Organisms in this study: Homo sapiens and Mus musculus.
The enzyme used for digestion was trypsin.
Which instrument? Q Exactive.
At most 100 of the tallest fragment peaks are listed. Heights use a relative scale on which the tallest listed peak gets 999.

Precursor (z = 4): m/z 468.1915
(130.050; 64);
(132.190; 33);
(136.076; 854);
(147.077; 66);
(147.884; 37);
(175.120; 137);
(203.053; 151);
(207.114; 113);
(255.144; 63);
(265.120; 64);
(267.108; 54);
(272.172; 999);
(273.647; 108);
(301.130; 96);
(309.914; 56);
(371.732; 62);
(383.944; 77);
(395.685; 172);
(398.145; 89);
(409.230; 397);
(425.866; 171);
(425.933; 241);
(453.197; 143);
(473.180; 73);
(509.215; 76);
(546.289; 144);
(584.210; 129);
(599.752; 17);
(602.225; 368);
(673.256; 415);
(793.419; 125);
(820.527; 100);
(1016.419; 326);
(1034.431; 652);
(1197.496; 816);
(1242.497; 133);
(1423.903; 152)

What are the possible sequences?
  HYN(+0.98)GEAYEDDEHHPR, probability 0.98

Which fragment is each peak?
136.076  imm(Y)
175.120  y1
255.144  y2-NH3
267.108  internal EH
272.172  y2
273.647  y4^2
301.130  b2
395.685  y6^2
398.145  b3-H2O
409.230  y3
453.197  y7^2
473.180  b4
546.289  y4
584.210  b5-H2O
602.225  b5
673.256  b6
1016.419  y8-H2O
1034.431  y8
1197.496  y9

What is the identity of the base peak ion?
For m/z 272.172, the assignment is y2: the last 2 residues (PR), charge 1+.